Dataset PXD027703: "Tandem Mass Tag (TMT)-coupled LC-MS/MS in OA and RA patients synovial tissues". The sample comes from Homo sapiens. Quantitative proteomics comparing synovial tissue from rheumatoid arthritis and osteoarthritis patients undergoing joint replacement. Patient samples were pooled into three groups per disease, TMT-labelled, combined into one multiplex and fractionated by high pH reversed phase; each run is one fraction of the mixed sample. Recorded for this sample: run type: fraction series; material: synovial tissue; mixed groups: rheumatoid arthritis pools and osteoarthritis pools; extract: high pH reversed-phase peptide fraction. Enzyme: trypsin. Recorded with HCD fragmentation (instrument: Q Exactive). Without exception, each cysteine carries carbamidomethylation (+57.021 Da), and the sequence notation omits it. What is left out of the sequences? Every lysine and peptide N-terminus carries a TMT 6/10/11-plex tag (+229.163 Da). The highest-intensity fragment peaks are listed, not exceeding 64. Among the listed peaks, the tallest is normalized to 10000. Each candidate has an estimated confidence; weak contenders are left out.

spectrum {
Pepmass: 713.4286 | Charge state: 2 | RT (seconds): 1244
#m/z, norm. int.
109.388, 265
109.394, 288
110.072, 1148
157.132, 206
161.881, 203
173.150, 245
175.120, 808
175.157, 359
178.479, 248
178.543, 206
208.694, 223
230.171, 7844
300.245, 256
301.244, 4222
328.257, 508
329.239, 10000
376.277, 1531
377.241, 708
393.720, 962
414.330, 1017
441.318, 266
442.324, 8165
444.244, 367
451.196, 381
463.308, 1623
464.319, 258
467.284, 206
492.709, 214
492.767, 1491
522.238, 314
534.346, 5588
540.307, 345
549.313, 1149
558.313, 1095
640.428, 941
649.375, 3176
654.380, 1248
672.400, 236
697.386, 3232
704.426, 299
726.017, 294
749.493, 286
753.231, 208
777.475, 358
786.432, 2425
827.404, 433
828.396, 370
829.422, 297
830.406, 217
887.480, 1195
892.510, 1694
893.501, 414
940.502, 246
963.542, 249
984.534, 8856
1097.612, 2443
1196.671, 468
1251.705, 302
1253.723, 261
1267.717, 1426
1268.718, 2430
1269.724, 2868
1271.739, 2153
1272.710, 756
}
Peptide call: VLPTHDASK
Probability: 99%
Modifications: only the fixed ones
Monoisotopic mass: 1424.8393 Da
Bond coverage: 8 of 8
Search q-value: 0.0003
Source protein: Filamin-A (FLNA, P21333)
Protein positions: 1539-1547
Neutral mass: 1424.843 Da
Peak assignments: y1 = 376.277, y2 = 463.308, y3 = 534.346, y4 = 649.375, y5 = 786.432, y5²⁺ = 393.720, y6 = 887.480, y6²⁺ = 444.244, y7 = 984.534, y7²⁺ = 492.767, y8 = 1097.612, y8²⁺ = 549.313, b1 = 329.239, b2 = 442.324, b4 = 640.428, b6 = 892.510, b7 = 963.542, y8-H2O²⁺ = 540.307, a1 = 301.244, a2 = 414.330, precursor-H2O²⁺ = 704.426, internal PTHD = 451.196, imm H = 110.072, cleaved tag = 230.171